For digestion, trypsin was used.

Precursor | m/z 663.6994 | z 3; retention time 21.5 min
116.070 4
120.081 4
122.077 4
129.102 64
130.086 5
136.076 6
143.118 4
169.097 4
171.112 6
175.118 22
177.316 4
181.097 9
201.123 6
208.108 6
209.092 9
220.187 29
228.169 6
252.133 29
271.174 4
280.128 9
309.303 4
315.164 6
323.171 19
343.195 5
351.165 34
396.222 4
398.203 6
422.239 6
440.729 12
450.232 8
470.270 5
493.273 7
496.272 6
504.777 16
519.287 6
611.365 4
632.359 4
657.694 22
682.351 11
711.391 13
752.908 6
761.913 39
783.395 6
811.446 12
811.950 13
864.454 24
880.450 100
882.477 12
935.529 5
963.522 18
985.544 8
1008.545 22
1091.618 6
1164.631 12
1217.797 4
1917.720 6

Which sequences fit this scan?
1) QPAAVTGTVGVKPTYGTVSR [confident]

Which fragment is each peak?
175.12 = y_1, 519.29 = y_5, 682.35 = y_6, 783.40 = y_7, 880.45 = y_8, 440.73 = y_8^2+, 1008.55 = y_9, 504.78 = y_9^2+, 1164.63 = y_11, 632.36 = y_12^2+, 711.39 = y_14^2+, 761.91 = y_15^2+, 811.45 = y_16^2+, 752.91 = y_15-H2O^2+, 208.11 = b_2-H2O, 209.09 = b_2-NH3, 280.13 = b_3-NH3, 351.17 = b_4-NH3, 450.23 = b_5-NH3, 963.52 = b_11-H2O, 1091.62 = b_12-H2O, 657.69 = parent-H2O^3+, 143.12 = AV-CO internal, 169.10 = PA internal, 171.11 = AV internal, 201.12 = VT internal, 228.17 = VK internal, 315.16 = GTVG internal, 343.20 = AAVT internal, 136.08 = Y immonium, 811.95 = y_16^2+ iso1